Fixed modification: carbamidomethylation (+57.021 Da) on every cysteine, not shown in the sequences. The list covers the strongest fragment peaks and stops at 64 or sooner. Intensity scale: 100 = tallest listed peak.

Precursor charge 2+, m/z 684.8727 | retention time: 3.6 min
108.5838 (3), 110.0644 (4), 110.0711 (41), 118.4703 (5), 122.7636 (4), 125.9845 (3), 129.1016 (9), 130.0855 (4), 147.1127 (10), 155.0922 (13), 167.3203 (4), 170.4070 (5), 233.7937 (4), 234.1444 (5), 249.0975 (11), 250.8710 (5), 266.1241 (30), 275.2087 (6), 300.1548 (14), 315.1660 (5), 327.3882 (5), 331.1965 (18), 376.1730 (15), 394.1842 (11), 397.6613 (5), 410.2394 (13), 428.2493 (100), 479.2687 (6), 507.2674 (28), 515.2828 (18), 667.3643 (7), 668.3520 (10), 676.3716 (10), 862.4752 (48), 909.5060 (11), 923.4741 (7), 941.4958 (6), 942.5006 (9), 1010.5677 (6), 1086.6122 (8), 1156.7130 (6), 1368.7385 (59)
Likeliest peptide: HQQIPLHSPPSK
Reliability: 0.99
Mods: none
Chemical formula: C61H97N19O17
Calculated monoisotopic mass: 1367.7310 Da
Explained intensity: 74%
Bond coverage: 8 of 11
Order taken from the database: H1-Q2, P5-H7
Peak identities: y4 (428.2493); p (1368.7385); y8 (862.4752); imm H (110.0711); b2 (266.1241); b4 (507.2674); y3 (331.1965); y5 (515.2828); b3-H2O (376.1730); y4-H2O (410.2394); b3 (394.1842); b2-NH3 (249.0975); y1 (147.1127); y1-H2O (129.1016); b8-H2O (923.4741); b8 (941.4958); a4 (479.2687); y2 (234.1444); y1-NH3 (130.0855)

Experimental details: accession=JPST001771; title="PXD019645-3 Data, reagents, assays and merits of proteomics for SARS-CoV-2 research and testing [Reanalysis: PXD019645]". Conditions of this sample: material: cells. The proteins underwent trypsin digestion. Note that the instrument was Orbitrap Fusion Lumos.